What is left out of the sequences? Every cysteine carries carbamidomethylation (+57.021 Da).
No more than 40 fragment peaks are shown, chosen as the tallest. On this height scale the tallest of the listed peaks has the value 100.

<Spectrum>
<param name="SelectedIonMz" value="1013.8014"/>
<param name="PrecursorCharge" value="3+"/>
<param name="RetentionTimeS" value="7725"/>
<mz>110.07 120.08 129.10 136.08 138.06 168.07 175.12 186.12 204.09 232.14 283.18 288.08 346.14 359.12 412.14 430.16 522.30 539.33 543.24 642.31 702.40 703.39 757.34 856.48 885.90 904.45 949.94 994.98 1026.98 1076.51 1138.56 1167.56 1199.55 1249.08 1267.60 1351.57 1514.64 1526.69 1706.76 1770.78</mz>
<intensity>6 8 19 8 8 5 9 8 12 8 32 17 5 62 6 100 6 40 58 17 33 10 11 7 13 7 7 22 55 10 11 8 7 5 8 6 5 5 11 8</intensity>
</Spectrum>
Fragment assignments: 120.08 -> imm F; 136.08 -> imm Y; 175.12 -> y1; 186.12 -> internal GK; 232.14 -> y2; 283.18 -> internal PGK; 288.08 -> b3; 346.14 -> internal VDM; 359.12 -> b4; 412.14 -> b5-H2O; 430.16 -> b5; 522.30 -> y5-NH3; 539.33 -> y5; 543.24 -> b6; 642.31 -> b7; 702.40 -> y6; 757.34 -> b8; 885.90 -> y15^2; 904.45 -> y8; 949.94 -> y16^2; 994.98 -> y18-CH4SO^2; 1026.98 -> y18^2; 1076.51 -> y19^2; 1138.56 -> y10; 1199.55 -> y21^2; 1249.08 -> y22^2; 1267.60 -> y11; 1526.69 -> y13; 1770.78 -> y15
Leading candidate: [Formyl]-SGDAAIVDMVPGKPM[Oxidation]CVESFSDYPPLGR (75%); else [Formyl]-SGDAAIVDMVPGKP[Oxidation]MCVESFSDYPPLGR (15%)
Too few site-determining ions to place the modification firmly.
Protein match: Elongation factor 1-alpha 1 (Eef1a1, P10126) | Organism: Mus musculus

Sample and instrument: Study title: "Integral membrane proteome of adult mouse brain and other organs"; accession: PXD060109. The sample was taken from Mus musculus. Conditions of this sample: genotype: wild type; material: spleen; extract: integral membrane fraction (carbonate-extracted); time: adult. Digestion: trypsin.